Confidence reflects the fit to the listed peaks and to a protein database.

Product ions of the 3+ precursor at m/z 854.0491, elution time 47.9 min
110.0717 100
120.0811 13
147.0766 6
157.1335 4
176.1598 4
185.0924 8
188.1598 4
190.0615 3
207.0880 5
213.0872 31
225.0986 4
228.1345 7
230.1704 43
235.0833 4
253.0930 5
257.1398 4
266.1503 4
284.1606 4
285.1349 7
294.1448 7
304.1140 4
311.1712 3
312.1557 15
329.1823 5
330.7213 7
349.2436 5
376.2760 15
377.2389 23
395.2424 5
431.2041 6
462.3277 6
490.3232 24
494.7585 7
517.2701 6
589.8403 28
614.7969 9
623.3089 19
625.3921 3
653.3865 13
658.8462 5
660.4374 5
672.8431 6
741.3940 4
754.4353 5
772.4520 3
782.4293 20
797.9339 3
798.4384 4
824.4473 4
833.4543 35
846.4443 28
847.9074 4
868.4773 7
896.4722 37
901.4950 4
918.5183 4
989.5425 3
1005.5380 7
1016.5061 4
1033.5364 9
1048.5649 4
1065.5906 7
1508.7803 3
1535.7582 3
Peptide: [+229.1629]-FIYENHPDVFSDSSM[+15.9949]DHFQ (almost certain, 99%)
Calculated monoisotopic mass: 2559.1215 Da
Precursor mass error: +1.5 ppm
Explained intensity: 66%
Bond coverage: 11 of 18
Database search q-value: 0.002
Protein's organism: Mus musculus
What each peak is:
* 147.0766 = y1 +Q
* 294.1448 = y2 +F
* 431.2041 = y3 +H
* 377.2389 = b1 +[+229.1629]-F
* 490.3232 = b2 +I
* 653.3865 = b3 +Y
* 782.4293 = b4 +E
* 896.4722 = b5 +N
* 1033.5364 = b6 +H
* 517.2701 = b6 2+
* 623.3089 = b8 2+ +PD
* 672.8431 = b9 2+ +V
* 1016.5061 = b6-NH3
* 614.7969 = b8-NH3 2+
* 349.2436 = a1
* 462.3277 = a2
* 625.3921 = a3
* 754.4353 = a4
* 868.4773 = a5
* 1005.5380 = a6
* 185.0924 = int. PD-CO
* 213.0872 = int. PD
* 225.0986 = int. DH-CO
* 253.0930 = int. DH
* 257.1398 = int. HF-CO
* 285.1349 = int. HF
* 312.1557 = int. PDV
* 110.0717 = H immonium
* 120.0811 = F immonium
* 230.1704 = whole tag

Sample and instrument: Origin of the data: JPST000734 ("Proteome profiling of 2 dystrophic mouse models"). The sample was obtained from Mus musculus. Sample conditions: strain: C57BL/6 background; material: tibialis anterior muscle; health: mixed: healthy and Duchenne muscular dystrophy models; multiplexed genotypes: wild type, mdx, mdx52 (3 mice each); fraction: IEF fraction 23. Protein digestion was performed with trypsin. Acquisition details: instrument Q Exactive, fragmentation HCD.